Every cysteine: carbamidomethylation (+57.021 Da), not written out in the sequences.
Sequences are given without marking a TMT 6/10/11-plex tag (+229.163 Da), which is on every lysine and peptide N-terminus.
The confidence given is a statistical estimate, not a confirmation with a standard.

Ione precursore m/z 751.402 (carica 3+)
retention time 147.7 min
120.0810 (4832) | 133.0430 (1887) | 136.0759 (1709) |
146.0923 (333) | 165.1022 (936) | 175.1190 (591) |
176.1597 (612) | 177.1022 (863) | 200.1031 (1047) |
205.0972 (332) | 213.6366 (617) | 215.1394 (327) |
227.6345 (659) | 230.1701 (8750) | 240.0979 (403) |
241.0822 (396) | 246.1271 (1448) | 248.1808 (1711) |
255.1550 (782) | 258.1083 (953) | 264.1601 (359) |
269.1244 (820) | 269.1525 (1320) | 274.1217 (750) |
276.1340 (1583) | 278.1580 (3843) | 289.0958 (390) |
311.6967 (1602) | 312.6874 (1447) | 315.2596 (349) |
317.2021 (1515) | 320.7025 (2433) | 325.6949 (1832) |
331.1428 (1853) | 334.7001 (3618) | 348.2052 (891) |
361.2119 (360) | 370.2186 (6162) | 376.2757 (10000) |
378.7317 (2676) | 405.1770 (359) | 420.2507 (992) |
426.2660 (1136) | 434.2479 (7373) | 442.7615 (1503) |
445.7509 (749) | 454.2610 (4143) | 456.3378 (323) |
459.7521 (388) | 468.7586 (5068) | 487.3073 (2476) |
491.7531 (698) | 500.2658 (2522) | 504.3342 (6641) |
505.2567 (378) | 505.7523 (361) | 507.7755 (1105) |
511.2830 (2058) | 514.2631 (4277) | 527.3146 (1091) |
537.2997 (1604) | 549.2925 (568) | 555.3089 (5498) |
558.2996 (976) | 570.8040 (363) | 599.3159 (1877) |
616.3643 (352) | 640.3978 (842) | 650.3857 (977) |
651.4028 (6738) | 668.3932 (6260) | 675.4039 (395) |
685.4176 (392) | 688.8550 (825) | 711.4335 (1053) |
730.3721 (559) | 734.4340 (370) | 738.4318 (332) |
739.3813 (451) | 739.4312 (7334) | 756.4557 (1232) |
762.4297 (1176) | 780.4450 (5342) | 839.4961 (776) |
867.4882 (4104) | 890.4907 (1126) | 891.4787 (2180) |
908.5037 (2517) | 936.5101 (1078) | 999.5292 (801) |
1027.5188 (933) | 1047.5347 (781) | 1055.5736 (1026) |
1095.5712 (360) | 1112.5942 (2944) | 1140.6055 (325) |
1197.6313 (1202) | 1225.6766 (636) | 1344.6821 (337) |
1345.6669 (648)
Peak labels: y1 (376.2757), cleaved tag (230.1701), b6 2+ (434.2479), b5 (739.4312), y3 (651.4028), y2 (504.3342), b4 (668.3932), b5 2+ (370.2186), b3 (555.3089), y4 (780.4450), F immonium (120.0810), b7 2+ (514.2631), b2 (454.2610), b6 (867.4882), b3 2+ (278.1580), b4 2+ (334.7001), y7 (1112.5942), y5 (908.5037), y2-NH3 (487.3073), y5-NH3 (891.4787), C(cam) immonium (133.0430), b9 2+ (599.3159), int(CLG) (331.1428), b4-H2O 2+ (325.6949), b3-H2O (537.2997), int(FQ) (276.1340), b1 (317.2021), int(CL-CO) (246.1271), b3-H2O 2+ (269.1525), b9 (1197.6313), y4-H2O (762.4297), a2 (426.2660), y5-H2O (890.4907), a3 (527.3146), a5 (711.4335), int(AQ) (200.1031), y6 (1055.5736), b4-H2O (650.3857), int(QE) (258.1083), b7 (1027.5188), int(GF-CO) (177.1022), a4 (640.3978), a7 (999.5292), a6 (839.4961), int(CL) (274.1217), y5-H2O 2+ (445.7509), b2 2+ (227.6345), y8 (1225.6766), int(QE-H2O) (240.0979), int(QC) (289.0958), b7-H2O 2+ (505.2567), b8 2+ (570.8040), b7-NH3 2+ (505.7523), y7-NH3 (1095.5712), b5-H2O 2+ (361.2119), int(FQE) (405.1770), b10 (1344.6821), int(GF) (205.0972), int(TL) (215.1394), b8 (1140.6055)
Shortlist:
1. SHTLAQCLGFQEFQK - almost certain, 99%
Modified residues: only the fixed ones; Formula: C95[13C]8H160N24[15N]2O28S; Monoisotopic mass: 2251.1825 Da; Explained intensity: 77%; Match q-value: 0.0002; Protein's organism: Homo sapiens; Observed mass: 2251.184 Da; Order not fixed by the main ion series: none

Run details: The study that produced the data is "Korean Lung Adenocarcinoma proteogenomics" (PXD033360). The biological source of the sample is Homo sapiens. The sample: material: lung tissue; clinical group: never-smoker lung adenocarcinoma without EGFR or ALK alteration; extract: tryptic peptides, high-pH reversed-phase fraction, global proteome; fraction: 13. The protease used was trypsin. The mass spectrometer used was Q Exactive, with HCD as the fragmentation method.